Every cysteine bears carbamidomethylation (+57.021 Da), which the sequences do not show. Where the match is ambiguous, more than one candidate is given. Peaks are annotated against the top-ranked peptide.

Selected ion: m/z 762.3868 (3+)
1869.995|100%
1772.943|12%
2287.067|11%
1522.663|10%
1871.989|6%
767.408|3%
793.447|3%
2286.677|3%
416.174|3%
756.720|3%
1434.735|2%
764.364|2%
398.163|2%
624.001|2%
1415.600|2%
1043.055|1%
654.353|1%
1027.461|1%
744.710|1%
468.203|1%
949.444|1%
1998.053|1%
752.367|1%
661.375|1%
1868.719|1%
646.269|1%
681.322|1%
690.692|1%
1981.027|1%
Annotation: y9+ = 793.447, y15+ = 1434.735, y16++ +V = 767.408, y19+ +PAA = 1772.943, y20+ +P = 1869.995, y21+ +Q = 1998.053, y22++ +S = 1043.055, b4+ = 416.174, b7+ +PPA = 681.322, b8+ +A = 752.367, y21-NH3+ = 1981.027, b4-H2O+ = 398.163, p-NH3+++ = 756.720
Top hit: EASQPPAAVEPEASKPAAPAAPAK
Probability correct: 0.90
Calculated mass: 2284.1699 Da; Mass error: -13.7 ppm; Intensity explained: 74%; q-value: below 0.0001; Protein: RNA polymerase II degradation factor 1 (PDIGIT_LOCUS13445, A0A9W4UQK3); Observed mass: 2284.139 Da; Order taken from the database: E1-A2, P6-A7, E10-K15, P16-K24

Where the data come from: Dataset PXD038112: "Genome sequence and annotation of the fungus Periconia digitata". Taxonomy: Periconia digitata. Conditions of this sample: strain: Y3 (CNCM I-4278); material: mycelium. Protein digestion was performed with trypsin. The spectra were recorded on timsTOF Pro.